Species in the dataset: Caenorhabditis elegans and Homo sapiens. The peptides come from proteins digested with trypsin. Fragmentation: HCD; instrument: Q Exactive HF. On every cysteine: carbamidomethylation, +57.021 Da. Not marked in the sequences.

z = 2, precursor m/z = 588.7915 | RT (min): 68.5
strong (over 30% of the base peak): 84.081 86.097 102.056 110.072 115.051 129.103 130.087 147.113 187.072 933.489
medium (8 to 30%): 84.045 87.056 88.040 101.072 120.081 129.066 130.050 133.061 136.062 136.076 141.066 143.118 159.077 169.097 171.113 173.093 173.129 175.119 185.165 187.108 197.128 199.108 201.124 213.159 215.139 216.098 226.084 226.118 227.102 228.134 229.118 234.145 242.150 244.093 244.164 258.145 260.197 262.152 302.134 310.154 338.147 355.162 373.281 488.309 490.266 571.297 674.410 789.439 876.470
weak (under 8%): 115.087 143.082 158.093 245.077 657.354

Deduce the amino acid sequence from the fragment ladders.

The precursor at m/z 588.7915, charge 2+, has a neutral mass of 1175.568 Da.

Beginning at water plus a proton (19.018), read the y ions from the C-terminus:
y1 147.113: +128.095 = K
y2 260.197: +113.084 = L/I
y3 373.281: +113.084 = L/I
y4 488.309: +115.028 = D
y6 674.410: +186.101 = a gap that fits S + V (order open)
y7 789.439: +115.029 = D
y8 876.470: +87.031 = S
y9 933.489: +57.019 = G
Beyond the last y ion, up to the whole peptide (MH+): 243.09 = a gap that fits D + Q, or E + N, or G + W (order open)

b series, reading in from the N-terminus, initial value a proton (1.007):
b(n) 115.051: +114.044 = tentatively N, or G + G
b(n) 244.093: +129.042 = E

The steps fix [gap 114.044]EGSD[gap 186.101]DLLK, where a mass stands for residues that they leave open. Mass does not tell L from I, so L stands for either.

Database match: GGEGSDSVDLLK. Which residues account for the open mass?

114.044 Da is GG, whose residues add up to 114.043.
186.101 Da is SV, whose residues add up to 186.100.
Calculated mass 1175.567 Da; observed 1175.568 Da.

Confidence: 99%
Marked peaks: 147.113 [y1], 260.197 [y2], 373.281 [y3], 488.309 [y4], 674.410 [y6], 789.439 [y7], 876.470 [y8], 933.489 [y9], 115.051 [b2], 244.093 [b3], 129.103 [y1-H2O], 130.087 [y1-NH3], 226.084 [b3-H2O], 87.056 [a2], 216.098 [a3], 302.134 [int(DSV)], 84.045 [immonium E-H2O], 84.081 [immonium K-NH3], 86.097 [immonium L/I], 88.040 [immonium D], 102.056 [immonium E]